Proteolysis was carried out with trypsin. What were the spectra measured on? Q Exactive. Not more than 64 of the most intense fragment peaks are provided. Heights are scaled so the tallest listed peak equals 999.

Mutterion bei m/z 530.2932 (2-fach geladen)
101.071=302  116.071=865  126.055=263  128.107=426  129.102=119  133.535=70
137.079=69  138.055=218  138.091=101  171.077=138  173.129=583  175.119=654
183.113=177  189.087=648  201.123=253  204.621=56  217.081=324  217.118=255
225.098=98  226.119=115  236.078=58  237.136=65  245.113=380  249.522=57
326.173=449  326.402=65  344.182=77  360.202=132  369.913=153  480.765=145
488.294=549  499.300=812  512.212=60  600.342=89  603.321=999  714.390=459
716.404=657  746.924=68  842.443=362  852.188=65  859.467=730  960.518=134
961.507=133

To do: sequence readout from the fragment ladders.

The precursor m/z of 530.2932 at charge 2+ translates to a neutral mass of 1058.572 Da.

y ions, from the C-terminus, starting at water plus a proton (19.018):
y1 175.119: +156.101 = R
y3 360.202: +185.083 = a gap, perhaps A + N, or G + Q
y4 488.294: +128.092 = K
y5 603.321: +115.027 = D
y6 716.404: +113.083 = L/I
y7 859.467: +143.063 = E(+14.02)
y8 960.518: +101.051 = T
Remaining mass between the last y ion and MH+: 99.06 = V

From the N-terminus, the b series, with one proton (1.007) as its origin:
b2 201.123: +200.116 = a gap, perhaps L/I + S, or T + V
b3 344.182: +143.059 = E(+14.02)

That gives VTE[+14.0157]LDK[185.083]R; these steps do not settle the rest. Read L as L or I.

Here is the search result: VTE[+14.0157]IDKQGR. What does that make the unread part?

- QG: calculated 185.080, observed 185.083
The whole peptide comes to 1058.572 Da, against 1058.572 measured.

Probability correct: 90%
Annotation: 175.119 (y1 +R); 360.202 (y3 +QG); 488.294 (y4 +K); 603.321 (y5 +D); 716.404 (y6 +I); 859.467 (y7 +E[+14.0157]); 960.518 (y8 +T); 480.765 (y8++); 201.123 (b2 +VT); 344.182 (b3 +E[+14.0157]); 842.443 (y7-NH3); 183.113 (b2-H2O); 326.173 (b3-H2O); 173.129 (a2); 217.118 (TE[+14.0157]-CO internal); 245.113 (TE[+14.0157] internal); 101.071 (immonium Q)